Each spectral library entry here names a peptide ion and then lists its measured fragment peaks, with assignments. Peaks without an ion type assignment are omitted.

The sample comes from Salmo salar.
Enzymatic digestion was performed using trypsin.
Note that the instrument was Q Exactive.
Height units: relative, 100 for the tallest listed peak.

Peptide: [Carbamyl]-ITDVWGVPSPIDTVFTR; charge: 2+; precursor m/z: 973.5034
'157.10': 16 [b_1], '175.12': 6 [y_1], '201.12': 3 [int. TV]
'258.14': 2 [b_2], '316.15': 2 [int. TDV], '355.16': 17 [b_3-H2O]
'373.17': 40 [b_3], '444.24': 7 [a_4], '472.24': 26 [b_4]
'522.31': 2 [y_4], '623.35': 21 [y_5], '658.32': 7 [b_5]
'715.34': 18 [b_6], '738.37': 2 [y_6], '1114.59': 5 [y_10-H2O]
'1132.60': 100 [y_10], '1231.66': 5 [y_11], '1288.69': 17 [y_12]
'1474.77': 8 [y_13]
Confidence: 0.90

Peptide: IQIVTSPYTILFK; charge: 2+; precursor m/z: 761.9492
'201.12': 20 [int. VT], '225.12': 24 [b_2-NH3], '242.15': 100 [b_2]
'294.18': 13 [y_2], '344.16': 15 [int. PYT-H2O], '355.23': 22 [b_3]
'362.17': 5 [int. PYT], '520.35': 6 [y_4], '621.40': 4 [y_5]
'881.52': 20 [y_7], '968.53': 15 [y_8], '1069.59': 20 [y_9]
'1168.65': 13 [y_10], '1281.75': 13 [y_11]
Confidence: 0.99

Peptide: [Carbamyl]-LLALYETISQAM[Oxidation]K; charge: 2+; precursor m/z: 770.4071
'157.10': 28 [b_1], '270.18': 95 [b_2], '294.15': 10 [y_2]
'301.19': 6 [y_3-CH4SO], '341.22': 100 [b_3], '365.18': 9 [y_3]
'376.15': 2 [int. YET-H2O], '394.16': 5 [int. YET], '454.30': 27 [b_4]
'493.24': 6 [y_4], '516.28': 20 [y_5-CH4SO], '580.28': 23 [y_5]
'629.36': 7 [y_6-CH4SO], '693.36': 5 [y_6], '730.41': 8 [y_7-CH4SO]
'794.40': 15 [y_7], '859.45': 13 [y_8-CH4SO], '905.44': 2 [y_8-H2O]
'923.45': 11 [y_8], '1022.51': 19 [y_9-CH4SO], '1086.51': 13 [y_9]
'1135.59': 6 [y_10-CH4SO], '1199.59': 7 [y_10], '1270.62': 2 [y_11]
Confidence: 0.90